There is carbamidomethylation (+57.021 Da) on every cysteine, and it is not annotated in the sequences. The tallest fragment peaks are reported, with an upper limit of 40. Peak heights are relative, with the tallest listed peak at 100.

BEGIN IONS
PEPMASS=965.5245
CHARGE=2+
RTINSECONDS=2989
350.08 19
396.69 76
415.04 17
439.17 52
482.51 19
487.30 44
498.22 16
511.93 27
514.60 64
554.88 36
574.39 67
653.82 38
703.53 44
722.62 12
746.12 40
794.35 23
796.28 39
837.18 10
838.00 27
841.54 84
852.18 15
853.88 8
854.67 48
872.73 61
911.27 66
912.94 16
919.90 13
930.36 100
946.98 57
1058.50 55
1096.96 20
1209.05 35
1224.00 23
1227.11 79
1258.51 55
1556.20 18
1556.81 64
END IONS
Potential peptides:
1. ISDVVSASLQNIESLAQR | firm, 99%
Molecular formula: C81H140N24O30
Calculated monoisotopic mass: 1929.0167 Da
Intensity explained: 30%
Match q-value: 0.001
Organism: Trichococcus patagoniensis
Precursor neutral mass: 1929.034 Da
Order not shown by the fragments: I1-V4, V5-A7, S8-L9, N11-I12, A16-R18
Peak assignments: y4 at 487.30, y5 at 574.39, y6 at 703.53, y8 at 930.36, y9 at 1058.50, y11 at 1258.51, b4 at 415.04, b15 at 1556.81

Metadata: This sample is of Trichococcus patagoniensis origin. The proteins underwent trypsin digestion. Instrument = LTQ Orbitrap; fragmentation = CID. MS2 resolution: low (0.5 m/z tolerance).